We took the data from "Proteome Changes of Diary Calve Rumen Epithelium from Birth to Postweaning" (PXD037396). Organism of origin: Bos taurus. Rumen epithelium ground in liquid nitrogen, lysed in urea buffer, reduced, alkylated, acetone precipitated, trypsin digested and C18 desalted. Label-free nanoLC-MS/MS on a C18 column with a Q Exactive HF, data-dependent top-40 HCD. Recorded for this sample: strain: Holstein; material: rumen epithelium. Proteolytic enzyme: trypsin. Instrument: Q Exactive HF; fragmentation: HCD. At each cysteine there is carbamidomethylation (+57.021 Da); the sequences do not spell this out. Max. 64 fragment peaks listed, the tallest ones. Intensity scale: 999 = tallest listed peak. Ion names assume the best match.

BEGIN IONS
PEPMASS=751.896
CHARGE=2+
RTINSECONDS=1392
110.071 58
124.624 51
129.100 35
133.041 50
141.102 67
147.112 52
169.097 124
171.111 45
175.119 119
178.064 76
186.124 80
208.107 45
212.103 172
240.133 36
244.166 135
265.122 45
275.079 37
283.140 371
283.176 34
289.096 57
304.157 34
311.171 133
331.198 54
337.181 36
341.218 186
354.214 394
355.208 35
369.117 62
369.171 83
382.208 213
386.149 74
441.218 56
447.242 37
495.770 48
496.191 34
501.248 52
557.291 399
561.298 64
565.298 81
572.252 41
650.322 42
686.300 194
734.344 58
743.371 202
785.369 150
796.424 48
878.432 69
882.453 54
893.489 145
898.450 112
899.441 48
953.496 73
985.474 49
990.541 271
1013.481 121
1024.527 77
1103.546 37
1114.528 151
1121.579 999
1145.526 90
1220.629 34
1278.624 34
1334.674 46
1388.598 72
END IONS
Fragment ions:
y1 +K: 147.112
y2 +P: 244.166
y3 +S: 331.198
y5 +PE: 557.291
y8 +EPV: 882.453
y9 +A: 953.496
y10 +A: 1024.527
y11 +P: 1121.579
y11 2+: 561.298
y12 +V: 1220.629
y13 +N: 1334.674
b2 +AP: 169.097
b3 +N: 283.140
b4 +V: 382.208
a2: 141.102
a4: 354.214
p-NH3 2+: 743.371
PN internal: 212.103
PAA internal: 240.133
PNV internal: 311.171
PAAEPV internal: 565.298
Peptide call: APNVPAAEPVPESPK (0.99)
Modified residues: none | Formula: C67H107N17O22 | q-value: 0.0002 | Source protein: Adenylate kinase 2, mitochondrial (AK2, P08166) | Position in protein: 2-16 | Species: Bos taurus | Stretches of unproven order: A1-P2, E8-V10, P11-E12